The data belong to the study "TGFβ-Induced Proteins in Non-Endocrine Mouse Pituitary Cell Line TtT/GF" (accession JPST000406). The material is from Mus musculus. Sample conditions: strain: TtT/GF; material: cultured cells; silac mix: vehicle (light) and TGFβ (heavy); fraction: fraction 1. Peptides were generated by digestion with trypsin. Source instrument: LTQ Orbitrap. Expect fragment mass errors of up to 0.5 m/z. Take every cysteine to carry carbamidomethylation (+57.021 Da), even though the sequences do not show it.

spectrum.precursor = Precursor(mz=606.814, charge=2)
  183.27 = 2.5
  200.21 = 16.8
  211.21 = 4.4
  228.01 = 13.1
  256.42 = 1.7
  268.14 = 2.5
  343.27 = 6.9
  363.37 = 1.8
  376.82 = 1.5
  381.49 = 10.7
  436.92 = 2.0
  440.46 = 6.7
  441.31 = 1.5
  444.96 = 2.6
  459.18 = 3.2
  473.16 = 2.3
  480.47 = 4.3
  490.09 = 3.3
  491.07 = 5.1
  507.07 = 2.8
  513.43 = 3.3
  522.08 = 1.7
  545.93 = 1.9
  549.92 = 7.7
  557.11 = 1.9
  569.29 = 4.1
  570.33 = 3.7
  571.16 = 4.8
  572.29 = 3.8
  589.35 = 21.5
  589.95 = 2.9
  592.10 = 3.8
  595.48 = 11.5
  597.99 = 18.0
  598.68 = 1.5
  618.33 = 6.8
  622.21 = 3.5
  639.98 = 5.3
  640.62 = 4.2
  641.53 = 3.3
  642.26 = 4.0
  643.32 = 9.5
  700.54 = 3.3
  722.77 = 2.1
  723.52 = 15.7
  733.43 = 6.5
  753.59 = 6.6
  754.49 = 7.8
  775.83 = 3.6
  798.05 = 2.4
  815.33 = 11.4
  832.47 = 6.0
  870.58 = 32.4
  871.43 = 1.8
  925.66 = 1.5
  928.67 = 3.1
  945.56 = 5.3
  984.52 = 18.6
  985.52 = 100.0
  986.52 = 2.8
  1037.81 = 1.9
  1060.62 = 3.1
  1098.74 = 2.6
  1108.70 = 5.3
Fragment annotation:
a2: 200.21
b2-NH3: 211.21
y2: 268.14
b3: 343.27
y3-H2O: 363.37
y3: 381.49
y4: 480.47
y9²⁺: 549.92
y5: 595.48
precursor-H2O²⁺: 597.99
b5: 618.33
y6: 723.52
b6: 733.43
b7-NH3: 815.33
b7: 832.47
y7: 870.58
y7+i: 871.43
b8: 945.56
y8: 985.52
y8+i: 986.52
b9: 1060.62
y9: 1098.74
Candidate: NLDFQDVLDK(+6) (prob. 99%)
Modified residues: a heavy SILAC label on K10
Elemental formula: C47[13C]6H83N13O19
Matched intensity: 60%
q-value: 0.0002
Precursor neutral mass: 1211.613 Da
Residues the ladder does not order: none